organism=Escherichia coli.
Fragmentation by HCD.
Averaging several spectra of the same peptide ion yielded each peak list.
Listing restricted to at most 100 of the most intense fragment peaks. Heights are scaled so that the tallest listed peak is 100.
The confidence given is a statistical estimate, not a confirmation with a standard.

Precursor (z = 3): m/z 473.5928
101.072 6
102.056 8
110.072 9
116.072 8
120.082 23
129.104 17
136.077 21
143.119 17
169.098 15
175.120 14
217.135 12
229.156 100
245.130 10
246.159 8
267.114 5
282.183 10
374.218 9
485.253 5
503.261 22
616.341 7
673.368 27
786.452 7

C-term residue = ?
The residue is arginine (R).

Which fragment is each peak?
101.072 [Q immonium]; 102.056 [E immonium]; 136.077 [Y immonium]; 175.120 [y1]; 246.159 [y2]; 282.183 [int(PAL)]; 374.218 [y3]; 485.253 [y4-H2O]; 503.261 [y4]; 616.341 [y5]; 673.368 [y6]; 786.452 [y7]

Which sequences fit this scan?
STYPALLGLEQAR
Match confidence: confident

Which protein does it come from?
Farnesyl diphosphate synthase (ispA, P22939), residues 248 to 260.

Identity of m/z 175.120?
m/z 175.120 is due to y1, that is, the last residue (R), charge 1+.

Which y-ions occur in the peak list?
y1, y2, y3, y4, y5, y6 and y7.